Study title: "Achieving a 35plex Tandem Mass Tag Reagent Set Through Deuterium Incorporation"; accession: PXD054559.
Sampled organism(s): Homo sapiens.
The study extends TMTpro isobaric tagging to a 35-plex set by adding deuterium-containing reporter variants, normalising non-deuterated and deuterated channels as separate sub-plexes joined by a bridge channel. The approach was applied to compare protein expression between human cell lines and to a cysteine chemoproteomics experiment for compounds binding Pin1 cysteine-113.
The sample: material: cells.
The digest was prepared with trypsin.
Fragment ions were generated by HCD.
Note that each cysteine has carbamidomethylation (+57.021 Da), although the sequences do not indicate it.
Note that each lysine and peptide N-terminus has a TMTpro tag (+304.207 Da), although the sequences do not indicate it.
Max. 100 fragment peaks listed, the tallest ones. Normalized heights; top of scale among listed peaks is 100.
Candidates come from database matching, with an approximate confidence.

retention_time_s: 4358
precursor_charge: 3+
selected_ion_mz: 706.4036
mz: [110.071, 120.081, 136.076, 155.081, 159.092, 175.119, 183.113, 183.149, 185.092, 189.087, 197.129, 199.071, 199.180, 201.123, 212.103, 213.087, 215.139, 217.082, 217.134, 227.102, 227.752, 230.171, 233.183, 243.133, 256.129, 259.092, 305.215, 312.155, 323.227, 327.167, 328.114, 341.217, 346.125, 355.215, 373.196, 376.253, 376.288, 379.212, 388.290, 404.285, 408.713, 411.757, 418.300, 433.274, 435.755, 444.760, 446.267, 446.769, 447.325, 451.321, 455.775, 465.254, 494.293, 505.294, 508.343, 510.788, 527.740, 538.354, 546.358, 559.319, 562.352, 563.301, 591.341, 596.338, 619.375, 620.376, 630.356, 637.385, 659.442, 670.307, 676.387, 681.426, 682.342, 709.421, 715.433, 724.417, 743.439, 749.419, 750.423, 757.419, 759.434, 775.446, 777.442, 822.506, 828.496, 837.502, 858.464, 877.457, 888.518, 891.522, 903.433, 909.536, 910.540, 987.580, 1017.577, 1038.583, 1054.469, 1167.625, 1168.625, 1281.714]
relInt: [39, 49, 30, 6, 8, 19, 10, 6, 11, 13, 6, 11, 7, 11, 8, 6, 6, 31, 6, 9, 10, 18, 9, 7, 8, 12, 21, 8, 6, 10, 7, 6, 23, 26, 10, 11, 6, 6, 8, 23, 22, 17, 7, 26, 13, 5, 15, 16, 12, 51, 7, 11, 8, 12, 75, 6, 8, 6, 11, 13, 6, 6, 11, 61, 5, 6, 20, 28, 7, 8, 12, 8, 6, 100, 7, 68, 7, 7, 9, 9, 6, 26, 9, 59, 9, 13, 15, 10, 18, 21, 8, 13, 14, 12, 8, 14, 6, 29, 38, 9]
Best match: QYIISEELISEGK, 99%
Calculated monoisotopic mass: 2116.1913 Da
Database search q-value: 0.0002
Source protein: ADP-sugar pyrophosphatase (NUDT5, Q9UKK9)
Protein positions: 15-27
Taxon: Homo sapiens
Measured neutral mass: 2116.189 Da
Labelled peaks: y1 451.321, y2 508.343, y3 637.385, y4 724.417, y5 837.502, b1 433.274, b2 596.338, b3 709.421, b4 822.506, b5 909.536, b6 1038.583, b7 1167.625, y3-H2O 619.375, b5-H2O 891.522, a3 681.426, internal SEE-H2O 328.114, internal SEE 346.125, Imm-Y 136.076, intact tag 305.215, b5 13C 910.540, b7 13C 1168.625